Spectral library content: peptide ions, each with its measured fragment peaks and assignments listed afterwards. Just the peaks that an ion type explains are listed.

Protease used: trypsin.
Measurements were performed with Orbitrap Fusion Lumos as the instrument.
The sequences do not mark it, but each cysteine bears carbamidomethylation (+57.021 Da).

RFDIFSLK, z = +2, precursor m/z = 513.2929
pk 120.080 16 [F immonium]
pk 129.102 19 [y1-H2O]
pk 130.086 21 [y1-NH3]
pk 147.112 31 [y1]
pk 173.128 3 [int SL-CO]
pk 201.123 3 [int SL]
pk 260.197 10 [y2]
pk 347.227 8 [y3]
pk 402.178 4 [b3-NH3]
pk 419.204 29 [b3]
pk 494.297 3 [y4]
pk 532.288 34 [b4]
pk 607.383 4 [y5]
pk 651.361 11 [a5]
pk 662.330 3 [b5-NH3]
pk 679.356 31 [b5]
pk 738.393 22 [a6]
pk 748.376 42 [b6-H2O]
pk 766.387 71 [b6]
pk 851.477 51 [a7]
pk 861.461 3 [b7-H2O]
pk 862.451 3 [b7-NH3]
pk 879.471 24 [b7]
pk 1025.576 100 [prec]
ID confidence: secure, 99%

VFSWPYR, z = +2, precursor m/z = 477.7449
pk 120.081 33 [F immonium]
pk 136.076 5 [Y immonium]
pk 159.092 9 [W immonium]
pk 175.119 12 [y1]
pk 219.149 31 [a2]
pk 233.128 3 [int PY-CO]
pk 246.124 4 [int SW-CO]
pk 247.144 9 [b2]
pk 261.124 3 [int PY]
pk 274.119 3 [int SW]
pk 321.156 3 [y2-NH3]
pk 418.209 24 [y3-NH3]
pk 435.235 31 [y3]
pk 604.286 4 [y4-NH3]
pk 621.313 15 [y4]
pk 708.345 100 [y5]
pk 837.405 6 [y6-H2O]
pk 855.413 32 [y6]
ID confidence: secure, 99%

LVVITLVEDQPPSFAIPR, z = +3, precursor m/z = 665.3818
pk 175.119 12 [y1]
pk 185.164 15 [a2]
pk 213.160 21 [b2]
pk 215.139 8 [int IT]
pk 272.170 10 [y2]
pk 312.228 8 [b3]
pk 394.225 6 [y7^2]
pk 508.347 7 [b5-H2O]
pk 526.358 6 [b5]
pk 690.385 8 [y6]
pk 787.444 49 [y7]
pk 884.497 100 [y8]
pk 995.533 12 [y9-NH3]
pk 1256.622 8 [y11]
ID confidence: secure, 99%

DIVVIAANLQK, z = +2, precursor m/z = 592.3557
pk 129.102 13 [y1-H2O]
pk 147.113 14 [y1]
pk 171.149 15 [int VV-CO]
pk 199.144 12 [int VV]
pk 201.123 92 [a2]
pk 229.119 100 [b2]
pk 257.125 10 [int AAN]
pk 258.145 14 [y2-NH3]
pk 275.172 11 [y2]
pk 328.187 69 [b3]
pk 370.209 15 [int IAAN]
pk 388.255 12 [y3]
pk 427.254 20 [b4]
pk 502.299 17 [y4]
pk 573.337 31 [y5]
pk 644.375 75 [y6]
pk 757.459 90 [y7]
pk 856.526 67 [y8]
pk 955.591 29 [y9]
ID confidence: secure, 99%